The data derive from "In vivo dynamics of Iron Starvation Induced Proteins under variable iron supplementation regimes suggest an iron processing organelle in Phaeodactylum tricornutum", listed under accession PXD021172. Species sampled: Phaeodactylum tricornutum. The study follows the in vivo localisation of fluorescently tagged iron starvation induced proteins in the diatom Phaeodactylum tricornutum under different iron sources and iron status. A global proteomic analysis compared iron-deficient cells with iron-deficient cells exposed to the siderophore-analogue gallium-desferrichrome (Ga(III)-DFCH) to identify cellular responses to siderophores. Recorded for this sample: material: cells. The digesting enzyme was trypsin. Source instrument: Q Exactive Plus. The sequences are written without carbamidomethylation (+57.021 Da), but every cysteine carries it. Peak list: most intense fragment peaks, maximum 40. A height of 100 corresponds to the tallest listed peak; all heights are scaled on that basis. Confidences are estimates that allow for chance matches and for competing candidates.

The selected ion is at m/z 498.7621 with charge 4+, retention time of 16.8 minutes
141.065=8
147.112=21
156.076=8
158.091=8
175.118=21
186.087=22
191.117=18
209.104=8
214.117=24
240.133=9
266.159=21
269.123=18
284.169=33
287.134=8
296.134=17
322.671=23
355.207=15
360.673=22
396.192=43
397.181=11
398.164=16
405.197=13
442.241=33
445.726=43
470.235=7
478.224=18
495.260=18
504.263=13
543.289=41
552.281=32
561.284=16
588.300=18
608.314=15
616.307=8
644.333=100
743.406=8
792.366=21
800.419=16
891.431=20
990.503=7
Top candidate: QGTQVSHAVVNAGVTTSAHK
Match confidence: secure, 99%
Mods: none
Formula: C83H138N28O29
Calculated mass: 1991.0185 Da
Error: +0.4 ppm
Taxon: Phaeodactylum tricornutum
Order taken from the database: Q1-G2, Q4-A8
Interpreted peaks: 147.112: y1; 284.169: y2; 355.207: y3; 442.241: y4; 543.289: y5; 644.333: y6; 322.671: y6(2+); 743.406: y7; 800.419: y8; 186.087: b2; 287.134: b3; 405.197: b8(2+); 504.263: b10(2+); 561.284: b11(2+); 266.159: y2-H2O; 269.123: b3-H2O; 397.181: b4-H2O; 398.164: b4-NH3; 360.673: b7-H2O(2+); 792.366: b8-NH3; 396.192: b8-H2O(2+); 891.431: b9-NH3; 445.726: b9-H2O(2+); 990.503: b10-NH3; 495.260: b10-H2O(2+); 552.281: b11-H2O(2+); 588.300: b12-NH3(2+); 616.307: b13-H2O(2+); 158.091: a2; 209.104: internal HA; 214.117: internal VN; 296.134: internal SHA